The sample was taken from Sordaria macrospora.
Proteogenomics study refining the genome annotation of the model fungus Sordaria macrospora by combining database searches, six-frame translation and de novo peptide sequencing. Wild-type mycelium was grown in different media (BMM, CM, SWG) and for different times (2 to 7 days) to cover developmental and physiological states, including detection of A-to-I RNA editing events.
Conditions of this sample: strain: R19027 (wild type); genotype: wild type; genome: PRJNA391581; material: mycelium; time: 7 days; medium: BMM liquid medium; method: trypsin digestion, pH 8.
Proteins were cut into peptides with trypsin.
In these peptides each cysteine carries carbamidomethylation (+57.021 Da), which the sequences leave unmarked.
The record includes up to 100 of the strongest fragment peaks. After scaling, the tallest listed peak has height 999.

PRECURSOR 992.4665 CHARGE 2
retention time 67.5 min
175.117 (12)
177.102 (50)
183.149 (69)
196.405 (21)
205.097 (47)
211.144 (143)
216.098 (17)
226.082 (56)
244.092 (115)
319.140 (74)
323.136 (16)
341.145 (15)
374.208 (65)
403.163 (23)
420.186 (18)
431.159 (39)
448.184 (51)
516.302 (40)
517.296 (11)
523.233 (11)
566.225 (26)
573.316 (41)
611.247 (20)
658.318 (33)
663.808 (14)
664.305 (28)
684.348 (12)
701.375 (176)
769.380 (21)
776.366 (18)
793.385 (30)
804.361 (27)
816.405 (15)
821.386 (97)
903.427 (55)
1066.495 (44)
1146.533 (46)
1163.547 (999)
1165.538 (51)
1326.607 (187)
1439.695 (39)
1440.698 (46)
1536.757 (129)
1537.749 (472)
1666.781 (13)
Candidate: GFNEPLYPYSDQGPPFR - firm, 99%
Modified residues: none | Error: +1.1 ppm | Explained intensity: 80% | Bond coverage: 13 of 16 | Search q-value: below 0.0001 | Order not fixed by the main ion series: G1-F2, P14-F16
Assignments: 175.117 [y1] | 177.102 [a2] | 183.149 [internal PL-28] | 205.097 [b2] | 211.144 [internal PL] | 216.098 [internal NE-28] | 226.082 [internal NE-18] | 244.092 [internal NE] | 319.140 [b3] | 323.136 [internal NEP-18] | 341.145 [internal NEP] | 374.208 [internal PLY] | 420.186 [a4] | 431.159 [b4-17] | 448.184 [b4] | 516.302 [y4] | 573.316 [y5] | 658.318 [b6] | 663.808 [y11^2+] | 684.348 [y6-17] | 701.375 [y6] | 793.385 [a7] | 804.361 [b7-17] | 816.405 [y7] | 821.386 [b7] | 903.427 [y8] | 1066.495 [y9] | 1146.533 [y10-17] | 1163.547 [y10] | 1326.607 [y11] | 1439.695 [y12] | 1440.698 [y12 M+1] | 1536.757 [y13]